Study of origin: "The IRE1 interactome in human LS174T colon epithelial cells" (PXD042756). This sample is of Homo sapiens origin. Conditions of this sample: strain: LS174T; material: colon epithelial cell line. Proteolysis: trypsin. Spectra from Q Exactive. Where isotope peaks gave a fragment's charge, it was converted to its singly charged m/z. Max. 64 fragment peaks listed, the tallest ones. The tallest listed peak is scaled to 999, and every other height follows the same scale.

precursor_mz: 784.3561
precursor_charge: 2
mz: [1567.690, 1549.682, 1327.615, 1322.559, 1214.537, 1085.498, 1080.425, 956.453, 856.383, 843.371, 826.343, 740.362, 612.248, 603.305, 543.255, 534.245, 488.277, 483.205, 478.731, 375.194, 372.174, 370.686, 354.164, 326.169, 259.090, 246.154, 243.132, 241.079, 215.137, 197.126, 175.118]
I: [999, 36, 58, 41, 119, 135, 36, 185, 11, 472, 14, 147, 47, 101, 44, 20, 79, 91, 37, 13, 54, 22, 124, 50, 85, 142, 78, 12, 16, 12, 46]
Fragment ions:
mz,ion
1567.690,precursor
843.371,y7
956.453,y8
740.362,y6
246.154,y2
1085.498,y9
354.164,b3
1214.537,y10
603.305,y5
483.205,b4
259.090,int(EE)
488.277,y4
243.132,int(EL)
1327.615,y11
372.174,int(ELE)
326.169,a3
612.248,b5
175.118,y1
543.255,y9^2+
1322.559,b11
478.731,y8^2+
1080.425,b9
370.686,y6^2+
534.245,y9-18^2+
215.137,int(EL-28)
826.343,y7-17
375.194,y3
241.079,b2
Proposed sequence: (-17.03)-QELEEICHDLEAR 99%
PTMs: cyclisation to pyroglutamate on the N-terminus | Elemental formula: C65H102N18O25S | Mass error: -0.5 ppm | Intensity explained: 98% | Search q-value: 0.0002 | Observed mass: 1566.698 Da | Order not shown by the fragments: Q1-E2